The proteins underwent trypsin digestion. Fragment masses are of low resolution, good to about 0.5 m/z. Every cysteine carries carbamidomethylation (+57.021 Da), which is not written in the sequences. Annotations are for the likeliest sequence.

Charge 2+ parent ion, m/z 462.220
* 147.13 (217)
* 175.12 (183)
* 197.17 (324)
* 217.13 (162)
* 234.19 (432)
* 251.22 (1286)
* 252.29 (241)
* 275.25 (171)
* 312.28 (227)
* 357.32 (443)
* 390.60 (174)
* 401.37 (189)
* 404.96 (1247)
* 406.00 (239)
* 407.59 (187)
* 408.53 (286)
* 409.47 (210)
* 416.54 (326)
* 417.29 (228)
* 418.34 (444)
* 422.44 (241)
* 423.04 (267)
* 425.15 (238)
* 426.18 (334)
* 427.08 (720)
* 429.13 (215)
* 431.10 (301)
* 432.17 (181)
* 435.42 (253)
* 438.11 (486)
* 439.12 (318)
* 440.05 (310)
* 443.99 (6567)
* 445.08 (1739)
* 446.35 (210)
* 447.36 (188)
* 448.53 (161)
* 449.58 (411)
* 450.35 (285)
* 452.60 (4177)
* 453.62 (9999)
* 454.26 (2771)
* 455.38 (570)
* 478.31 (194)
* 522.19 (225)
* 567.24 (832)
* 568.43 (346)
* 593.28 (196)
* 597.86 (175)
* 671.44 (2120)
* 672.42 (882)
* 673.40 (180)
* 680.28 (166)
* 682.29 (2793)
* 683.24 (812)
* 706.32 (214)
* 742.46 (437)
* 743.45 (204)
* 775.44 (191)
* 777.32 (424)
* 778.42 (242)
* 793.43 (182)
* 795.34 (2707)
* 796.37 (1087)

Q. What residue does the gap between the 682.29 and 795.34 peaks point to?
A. The step is 113.05; leucine or isoleucine (L/I) has residue mass 113.08 and matches it.

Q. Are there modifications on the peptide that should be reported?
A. No modifications to list.

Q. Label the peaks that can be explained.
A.
147.13 y(1)
438.11 y(3)
567.24 y(4)
682.29 y(5)
795.34 y(6)
357.32 b(3)
453.62 prec-H2O++
568.43 y(4) iso1
683.24 y(5) iso1
796.37 y(6) iso1

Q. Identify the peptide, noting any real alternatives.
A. KIDECMK
Probability correct: 99%

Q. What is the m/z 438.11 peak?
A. The identity of the m/z 438.11 peak is y(3): the last 3 residues (CMK), charge 1+.

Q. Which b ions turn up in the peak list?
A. b3.

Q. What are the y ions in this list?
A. y1, y3, y4, y5 and y6.